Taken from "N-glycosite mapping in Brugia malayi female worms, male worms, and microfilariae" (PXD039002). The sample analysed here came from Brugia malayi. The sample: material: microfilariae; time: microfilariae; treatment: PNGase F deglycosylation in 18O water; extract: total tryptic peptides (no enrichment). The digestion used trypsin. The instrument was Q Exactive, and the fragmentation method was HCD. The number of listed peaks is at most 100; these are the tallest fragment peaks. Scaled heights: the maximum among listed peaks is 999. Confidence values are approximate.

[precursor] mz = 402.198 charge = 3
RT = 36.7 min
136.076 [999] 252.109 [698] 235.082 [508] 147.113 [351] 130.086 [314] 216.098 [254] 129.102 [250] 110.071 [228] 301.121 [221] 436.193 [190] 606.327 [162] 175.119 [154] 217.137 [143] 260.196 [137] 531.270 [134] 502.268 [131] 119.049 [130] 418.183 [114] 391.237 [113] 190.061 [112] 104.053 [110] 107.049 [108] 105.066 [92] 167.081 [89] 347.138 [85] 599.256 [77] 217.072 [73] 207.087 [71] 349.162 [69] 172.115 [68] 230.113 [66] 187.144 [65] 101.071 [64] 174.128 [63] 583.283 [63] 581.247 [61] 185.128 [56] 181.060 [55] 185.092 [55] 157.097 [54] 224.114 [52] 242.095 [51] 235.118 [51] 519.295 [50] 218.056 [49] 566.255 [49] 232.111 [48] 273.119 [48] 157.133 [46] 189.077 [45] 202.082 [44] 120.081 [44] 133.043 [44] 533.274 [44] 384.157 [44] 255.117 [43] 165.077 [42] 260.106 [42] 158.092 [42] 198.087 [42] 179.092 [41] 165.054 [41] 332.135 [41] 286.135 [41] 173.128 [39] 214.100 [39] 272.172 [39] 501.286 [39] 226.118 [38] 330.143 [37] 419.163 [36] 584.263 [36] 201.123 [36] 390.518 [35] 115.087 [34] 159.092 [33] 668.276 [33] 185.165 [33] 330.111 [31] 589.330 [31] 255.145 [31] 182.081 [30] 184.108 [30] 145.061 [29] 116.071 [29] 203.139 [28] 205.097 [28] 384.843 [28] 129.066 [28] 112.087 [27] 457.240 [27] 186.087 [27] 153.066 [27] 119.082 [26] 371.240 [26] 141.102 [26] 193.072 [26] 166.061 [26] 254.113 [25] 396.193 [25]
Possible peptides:
- NHPSYSQMIK	0.99
Modified residues: none; Matched intensity: 62%; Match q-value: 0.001; Measured neutral mass: 1203.572 Da
Explained peaks: 101.071 (Imm-Q), 104.053 (Imm-M), 110.071 (Imm-H), 129.102 (y1-H2O), 130.086 (y1-NH3), 136.076 (Imm-Y), 147.113 (y1), 157.097 (int PS-CO), 167.081 (int PS-H2O), 185.092 (int PS), 198.087 (int SQ-H2O), 216.098 (int SQ), 224.114 (a2), 232.111 (int QM-CO), 235.082 (b2-NH3), 235.118 (int HP), 252.109 (b2), 260.106 (int QM), 260.196 (y2), 332.135 (b3-NH3), 347.138 (int SQM), 349.162 (b3), 391.237 (y3), 396.193 (parent-H2O^3), 418.183 (b4-H2O), 419.163 (b4-NH3), 436.193 (b4), 501.286 (y4-H2O), 502.268 (y4-NH3), 519.295 (y4), 581.247 (b5-H2O), 599.256 (b5), 606.327 (y5), 668.276 (b6-H2O)